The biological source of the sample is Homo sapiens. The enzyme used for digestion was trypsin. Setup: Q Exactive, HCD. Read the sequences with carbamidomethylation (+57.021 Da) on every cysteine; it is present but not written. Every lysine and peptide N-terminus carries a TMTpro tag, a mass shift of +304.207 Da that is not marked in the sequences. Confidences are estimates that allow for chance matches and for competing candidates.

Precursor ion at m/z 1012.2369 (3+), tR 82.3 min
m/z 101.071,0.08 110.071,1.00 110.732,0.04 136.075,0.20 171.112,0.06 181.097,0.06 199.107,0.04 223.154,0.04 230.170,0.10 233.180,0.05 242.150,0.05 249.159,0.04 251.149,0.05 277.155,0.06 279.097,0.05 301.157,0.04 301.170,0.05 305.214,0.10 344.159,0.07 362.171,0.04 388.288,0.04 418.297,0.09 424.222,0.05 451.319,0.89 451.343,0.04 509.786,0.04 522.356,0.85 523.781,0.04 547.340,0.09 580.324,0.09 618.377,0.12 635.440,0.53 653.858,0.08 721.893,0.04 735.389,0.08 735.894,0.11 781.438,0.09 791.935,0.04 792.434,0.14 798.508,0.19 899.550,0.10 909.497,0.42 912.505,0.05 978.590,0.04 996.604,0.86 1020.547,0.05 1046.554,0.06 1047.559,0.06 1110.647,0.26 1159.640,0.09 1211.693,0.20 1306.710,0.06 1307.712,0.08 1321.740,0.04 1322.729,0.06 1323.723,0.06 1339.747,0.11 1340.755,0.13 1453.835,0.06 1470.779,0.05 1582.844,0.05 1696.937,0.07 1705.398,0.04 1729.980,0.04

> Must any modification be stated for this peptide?
Negative.

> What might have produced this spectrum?
LEAYQHLFYLLQTNPTYLAK (prob. 99%)

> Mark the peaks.
- Imm-Q, 101.071
- Imm-H, 110.071
- Imm-Y, 136.075
- int PT-CO, 171.112
- int PT-H2O, 181.097
- int PT, 199.107
- int HL-CO, 223.154
- int LQ, 242.150
- int YL-CO, 249.159
- int HL, 251.149
- int YL, 277.155
- tag ion, 305.214
- int QTN, 344.159
- int PTY, 362.171
- b1, 418.297
- int LFY, 424.222
- y1, 451.319
- y2, 522.356
- b6++, 523.781
- b2, 547.340
- b7++, 580.324
- b3, 618.377
- y3, 635.440
- b8++, 653.858
- b9++, 735.389
- b9++ 13C, 735.894
- b4, 781.438
- b10++, 791.935
- y4, 798.508
- y5, 899.550
- b5, 909.497
- b12++, 912.505
- y6-H2O, 978.590
- y6, 996.604
- b6, 1046.554
- b6 13C, 1047.559
- y7, 1110.647
- b7, 1159.640
- y8, 1211.693
- b8, 1306.710
- b8 13C, 1307.712
- y9-H2O, 1321.740
- y9-NH3, 1322.729
- y9-NH3 13C, 1323.723
- y9, 1339.747
- y9 13C, 1340.755
- b10, 1582.844